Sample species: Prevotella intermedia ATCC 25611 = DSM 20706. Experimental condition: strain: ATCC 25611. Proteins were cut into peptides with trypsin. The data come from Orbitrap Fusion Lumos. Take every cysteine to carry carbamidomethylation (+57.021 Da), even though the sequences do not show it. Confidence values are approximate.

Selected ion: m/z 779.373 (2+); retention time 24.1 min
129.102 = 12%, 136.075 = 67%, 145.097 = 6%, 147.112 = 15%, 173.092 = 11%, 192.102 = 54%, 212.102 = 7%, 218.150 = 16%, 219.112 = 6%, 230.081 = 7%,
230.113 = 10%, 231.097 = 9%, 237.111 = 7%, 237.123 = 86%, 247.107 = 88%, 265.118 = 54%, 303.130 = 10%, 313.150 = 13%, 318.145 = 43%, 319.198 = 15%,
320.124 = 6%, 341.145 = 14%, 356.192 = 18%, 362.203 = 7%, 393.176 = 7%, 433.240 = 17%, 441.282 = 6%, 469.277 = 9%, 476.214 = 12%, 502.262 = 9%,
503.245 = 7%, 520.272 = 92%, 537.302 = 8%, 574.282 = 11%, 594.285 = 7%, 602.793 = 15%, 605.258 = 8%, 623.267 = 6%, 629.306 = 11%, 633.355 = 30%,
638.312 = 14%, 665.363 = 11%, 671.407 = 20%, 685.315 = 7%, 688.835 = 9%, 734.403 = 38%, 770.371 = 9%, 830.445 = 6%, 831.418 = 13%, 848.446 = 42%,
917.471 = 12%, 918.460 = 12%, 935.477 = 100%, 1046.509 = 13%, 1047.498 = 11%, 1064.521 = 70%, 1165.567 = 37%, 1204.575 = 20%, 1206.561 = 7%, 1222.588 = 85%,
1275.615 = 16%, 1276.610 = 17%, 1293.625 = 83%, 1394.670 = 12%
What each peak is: 129.10 y1-H2O, 136.08 imm(Y), 145.10 int TA-CO, 147.11 y1, 173.09 int TA, 212.10 int TAG-H2O, 218.15 y2, 230.11 int TAG, 231.10 int TE, 237.12 a2, 247.11 b2-H2O, 265.12 b2, 303.13 int SNT, 318.15 b3-H2O, 319.20 y3, 393.18 b4, 433.24 y4, 476.21 b5-H2O, 502.26 y5-H2O, 503.25 y5-NH3, 520.27 y5, 574.28 y11-H2O^2, 602.79 y12-H2O^2, 605.26 b6-H2O, 623.27 b6, 633.36 y6, 638.31 y13-H2O^2, 688.84 y14-H2O^2, 734.40 y7, 770.37 prec-H2O^2, 831.42 y8-NH3, 848.45 y8, 917.47 y9-H2O, 935.48 y9, 1046.51 y10-H2O, 1047.50 y10-NH3, 1064.52 y10, 1165.57 y11, 1204.58 y12-H2O, 1222.59 y12, 1275.62 y13-H2O, 1276.61 y13-NH3, 1293.63 y13, 1394.67 y14
Top hit: YTAGTESNTISNTAK (99%)
Mods: none
Formula: C64H104N18O27
Calculated monoisotopic mass: 1556.7318 Da
Explained intensity: 84%
Bonds covered: 14 of 14